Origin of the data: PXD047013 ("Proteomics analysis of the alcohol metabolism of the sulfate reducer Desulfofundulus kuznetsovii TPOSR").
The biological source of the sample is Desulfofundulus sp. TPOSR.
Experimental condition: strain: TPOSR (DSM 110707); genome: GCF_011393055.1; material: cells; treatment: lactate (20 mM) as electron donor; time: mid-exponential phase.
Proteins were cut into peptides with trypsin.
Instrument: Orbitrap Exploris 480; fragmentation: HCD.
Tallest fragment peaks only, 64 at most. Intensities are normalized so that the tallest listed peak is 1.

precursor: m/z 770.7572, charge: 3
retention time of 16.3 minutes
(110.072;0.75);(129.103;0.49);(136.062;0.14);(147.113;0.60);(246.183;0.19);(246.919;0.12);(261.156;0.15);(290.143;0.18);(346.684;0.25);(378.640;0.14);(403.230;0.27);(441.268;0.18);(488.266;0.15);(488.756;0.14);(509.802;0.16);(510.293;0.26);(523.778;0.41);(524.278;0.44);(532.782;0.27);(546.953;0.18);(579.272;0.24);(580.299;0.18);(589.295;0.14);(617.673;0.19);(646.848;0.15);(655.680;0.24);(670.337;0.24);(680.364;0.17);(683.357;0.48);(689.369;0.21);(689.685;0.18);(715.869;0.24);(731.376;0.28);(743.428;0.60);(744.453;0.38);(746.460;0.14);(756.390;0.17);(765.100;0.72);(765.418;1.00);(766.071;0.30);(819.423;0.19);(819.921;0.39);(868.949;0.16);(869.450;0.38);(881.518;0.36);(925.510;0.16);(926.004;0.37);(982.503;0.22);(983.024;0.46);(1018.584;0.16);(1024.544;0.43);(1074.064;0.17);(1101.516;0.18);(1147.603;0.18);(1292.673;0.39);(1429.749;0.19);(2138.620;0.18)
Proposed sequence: NRGNHIITSAVEHHAVLNTVK
Match confidence: 99%
Calculated mass: 2309.2353 Da
Intensity explained: 53%
Order not shown by the fragments: N1-H5, T8-A10
Fragment ions:
110.072,immonium H
147.113,y1
129.103,y1-H2O
983.024,y18-H2O^2
524.278,b10-NH3^2
1024.544,b19-NH3^2
523.778,b10-H2O^2
1292.673,b12
744.453,y7
926.004,y17-H2O^2
881.518,y8
532.782,b10^2
403.230,b7^2
346.684,b6^2
579.272,b5
982.503,b18^2
1429.749,b13
819.423,b15^2
246.183,y2
441.268,y8^2
290.143,b5^2
1147.603,y10
1074.064,b20-NH3^2
509.802,y9^2
925.510,b17^2
1018.584,y9
868.949,b16^2
488.266,b9-H2O^2
646.848,b12^2
488.756,b9-NH3^2